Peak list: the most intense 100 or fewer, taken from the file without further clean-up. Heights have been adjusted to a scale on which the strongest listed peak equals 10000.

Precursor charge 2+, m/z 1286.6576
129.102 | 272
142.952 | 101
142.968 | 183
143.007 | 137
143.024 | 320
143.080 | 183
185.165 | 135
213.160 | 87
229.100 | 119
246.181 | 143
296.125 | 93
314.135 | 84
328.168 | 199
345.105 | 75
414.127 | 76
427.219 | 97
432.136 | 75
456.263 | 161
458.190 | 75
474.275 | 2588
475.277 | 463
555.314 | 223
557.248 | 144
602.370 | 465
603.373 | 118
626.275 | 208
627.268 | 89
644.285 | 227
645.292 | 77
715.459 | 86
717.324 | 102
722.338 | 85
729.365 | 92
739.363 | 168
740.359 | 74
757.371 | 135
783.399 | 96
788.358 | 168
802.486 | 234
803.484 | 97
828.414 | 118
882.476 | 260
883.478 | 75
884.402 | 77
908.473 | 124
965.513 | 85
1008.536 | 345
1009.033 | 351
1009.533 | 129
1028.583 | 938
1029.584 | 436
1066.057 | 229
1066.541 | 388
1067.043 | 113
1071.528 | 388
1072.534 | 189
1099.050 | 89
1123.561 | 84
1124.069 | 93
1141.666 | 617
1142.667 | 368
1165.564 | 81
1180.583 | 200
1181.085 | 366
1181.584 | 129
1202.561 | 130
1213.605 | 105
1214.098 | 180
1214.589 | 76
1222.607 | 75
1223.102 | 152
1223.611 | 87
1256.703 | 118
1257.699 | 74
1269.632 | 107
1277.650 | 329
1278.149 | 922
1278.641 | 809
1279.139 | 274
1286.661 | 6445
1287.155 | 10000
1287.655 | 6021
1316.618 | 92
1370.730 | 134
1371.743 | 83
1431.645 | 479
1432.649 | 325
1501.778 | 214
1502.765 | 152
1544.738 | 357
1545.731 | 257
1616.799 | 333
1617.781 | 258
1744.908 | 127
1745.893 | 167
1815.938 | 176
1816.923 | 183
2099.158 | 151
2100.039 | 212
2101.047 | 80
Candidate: VINDDSIAKDMNDLPESLKPMVK, 99%
Modified residues: none; Mass error: +3.2 ppm; Bonds covered: 19 of 22; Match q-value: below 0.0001; Source protein: ATP synthase subunit alpha (atpA, F0RHV5); Residues: 311-333; Neutral mass: 2571.301 Da
Annotation: prec++ M+1 (1287.155); prec++ (1286.661); prec++ M+2 (1287.655); y4+ (474.275); y9+ (1028.583); prec-NH3++ (1278.149); prec-NH3++ M+1 (1278.641); y10+ (1141.666); b13+ (1431.645); y5+ (602.370); y4+ M+1 (475.277); y9+ M+1 (1029.584); b10+ (1071.528); y10+ M+1 (1142.667); y21++ M+1 (1181.085); b14+ (1544.738); y18++ M+1 (1009.033); y18++ (1008.536); y14+ (1616.799); prec-H2O++ (1277.650); b13+ M+1 (1432.649); prec-NH3++ M+2 (1279.139); y1-H2O+ (129.102); b14+ M+1 (1545.731); y7+ (802.486); y19++ (1066.057); b6+ (644.285); internal-PESLK (555.314); y13+ (1501.778); b6-H2O+ (626.275); y21++ (1180.583); internal-PMV (328.168); b10+ M+1 (1072.534); b22++ M+1 (1214.098); y16+ (1815.938); b7-H2O+ (739.363); y4-H2O+ (456.263); b5+ (557.248); y2+ (246.181); a2+ (185.165); b7+ (757.371); y12+ (1370.730); b11+ (1202.561); y21++ M+2 (1181.584); y18++ M+2 (1009.533); y15+ (1744.908); y16++ (908.473); internal-PM (229.100); y5+ M+1 (603.373); y11+ (1256.703); b8+ (828.414); b22++ (1213.605); internal-LPES (427.219); y7+ M+1 (803.484); y20++ M+1 (1124.069); internal-PES-H2O (296.125); b12+ (1316.618); b6-NH3+ (627.268); b2+ (213.160); y6+ (715.459); y20++ (1123.561); internal-PES (314.135); y12+ M+1 (1371.743); b6+ M+1 (645.292); b22++ M+2 (1214.589); internal-INDD (458.190); internal-NDD (345.105); internal-NDDS (432.136); y11+ M+1 (1257.699)

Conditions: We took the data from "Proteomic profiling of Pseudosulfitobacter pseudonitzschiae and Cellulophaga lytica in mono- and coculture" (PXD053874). The study covers Cellulophaga lytica and Pseudosulfitobacter pseudonitzschiae. Sample details: material: cells from agar colonies; medium: RMAR agar (1.2% agar). Proteolysis: trypsin. The instrument in this experiment was Orbitrap Exploris 480; ions were fragmented by HCD.